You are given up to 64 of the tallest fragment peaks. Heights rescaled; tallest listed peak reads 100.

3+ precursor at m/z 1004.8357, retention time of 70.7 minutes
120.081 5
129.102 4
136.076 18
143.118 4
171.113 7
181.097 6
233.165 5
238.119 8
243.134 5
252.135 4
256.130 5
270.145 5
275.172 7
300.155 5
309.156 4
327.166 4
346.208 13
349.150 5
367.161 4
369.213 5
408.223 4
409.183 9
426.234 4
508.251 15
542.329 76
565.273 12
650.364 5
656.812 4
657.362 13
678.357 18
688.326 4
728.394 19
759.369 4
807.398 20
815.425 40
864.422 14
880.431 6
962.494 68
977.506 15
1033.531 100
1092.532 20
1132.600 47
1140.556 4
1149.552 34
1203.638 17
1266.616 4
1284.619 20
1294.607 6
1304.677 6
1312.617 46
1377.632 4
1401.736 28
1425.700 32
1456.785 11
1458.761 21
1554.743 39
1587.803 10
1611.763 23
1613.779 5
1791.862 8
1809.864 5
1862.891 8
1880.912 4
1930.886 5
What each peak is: 120.081 [imm. F], 129.102 [y1-H2O], 136.076 [imm. Y], 143.118 [GI-CO internal], 171.113 [GI internal], 238.119 [GPT-H2O internal], 243.134 [IE internal], 252.135 [PTA-H2O internal], 256.130 [GPT internal], 270.145 [PTA internal], 275.172 [y3], 300.155 [GIE internal], 327.166 [GPTA internal], 346.208 [y4], 369.213 [PTAV internal], 409.183 [b4], 508.251 [b5], 542.329 [y6], 565.273 [b6], 650.364 [a7], 656.812 [b13++], 657.362 [y7], 678.357 [b7], 728.394 [y8], 807.398 [b8], 815.425 [y9], 864.422 [b9], 962.494 [y10], 977.506 [b10], 1033.531 [y11], 1092.532 [b11], 1132.600 [y12], 1149.552 [b12], 1203.638 [y13], 1284.619 [b26++], 1294.607 [b13-H2O], 1304.677 [y14], 1312.617 [b13], 1401.736 [y15], 1425.700 [b14], 1458.761 [y16], 1554.743 [b15], 1587.803 [y17], 1611.763 [b16], 1791.862 [b18-H2O], 1809.864 [b18], 1862.891 [b19-H2O], 1880.912 [b19]
Best candidate: AAHEVGIEGLDGYLEGPTAVAFSADPVAGAK (prob. 99%)
Mods: none
Chemical formula: C134H206N34O45
Theoretical neutral mass: 3011.4876 Da
Matched intensity: 92%
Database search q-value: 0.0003

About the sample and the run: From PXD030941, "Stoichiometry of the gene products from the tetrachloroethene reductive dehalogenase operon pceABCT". Protein digestion was performed with trypsin. Analysis was carried out on Orbitrap Exploris 480.